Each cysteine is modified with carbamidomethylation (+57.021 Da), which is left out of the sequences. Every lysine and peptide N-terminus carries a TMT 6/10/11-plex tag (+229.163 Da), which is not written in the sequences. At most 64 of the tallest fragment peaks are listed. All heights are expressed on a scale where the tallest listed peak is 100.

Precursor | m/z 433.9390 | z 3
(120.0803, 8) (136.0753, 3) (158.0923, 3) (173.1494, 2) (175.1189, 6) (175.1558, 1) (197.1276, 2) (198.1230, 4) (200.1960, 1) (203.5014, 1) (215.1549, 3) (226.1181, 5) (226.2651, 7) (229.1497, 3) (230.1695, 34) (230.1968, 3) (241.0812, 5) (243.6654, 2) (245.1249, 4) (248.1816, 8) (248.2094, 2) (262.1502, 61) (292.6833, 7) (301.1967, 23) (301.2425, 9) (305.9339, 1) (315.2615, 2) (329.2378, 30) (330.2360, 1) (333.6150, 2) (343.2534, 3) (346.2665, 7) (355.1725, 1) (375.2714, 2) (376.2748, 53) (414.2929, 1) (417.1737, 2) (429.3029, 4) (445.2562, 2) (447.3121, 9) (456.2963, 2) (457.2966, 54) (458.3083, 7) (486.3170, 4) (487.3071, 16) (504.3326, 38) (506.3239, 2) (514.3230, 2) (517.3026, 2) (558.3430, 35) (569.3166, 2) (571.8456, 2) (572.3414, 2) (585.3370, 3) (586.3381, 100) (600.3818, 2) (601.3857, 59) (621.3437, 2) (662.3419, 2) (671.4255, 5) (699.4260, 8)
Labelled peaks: 376.2748 [y1], 504.3326 [y2], 601.3857 [y3], 301.1967 [y3++], 329.2378 [b1], 457.2966 [b2], 586.3381 [b3], 699.4260 [b4], 487.3071 [y2-NH3], 292.6833 [y3-NH3++], 569.3166 [b3-NH3], 301.2425 [a1], 429.3029 [a2], 558.3430 [a3], 671.4255 [a4], 198.1230 [int. PQ-CO], 226.1181 [int. PQ], 230.1695 [cleaved tag]
Top candidate: VQEIPQK (secure)
Modifications: only the fixed ones
Formula: C53[13C]8H104N12[15N]2O16
Intensity explained: 72%
Cleavages seen: 6 of 6
Protein: GDP-mannose 4,6 dehydratase (GMDS, O60547)
Residues: 162-168
Species: Homo sapiens
Order not fixed by the main ion series: none

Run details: The biological source of the sample is Homo sapiens. Experimental condition: strain: SaOS-2; material: osteosarcoma cells; tmt mix: MST4 overexpression and empty vector control, three replicates each. The digestion used trypsin. Tandem mass spectra were obtained on Orbitrap Fusion by means of HCD fragmentation.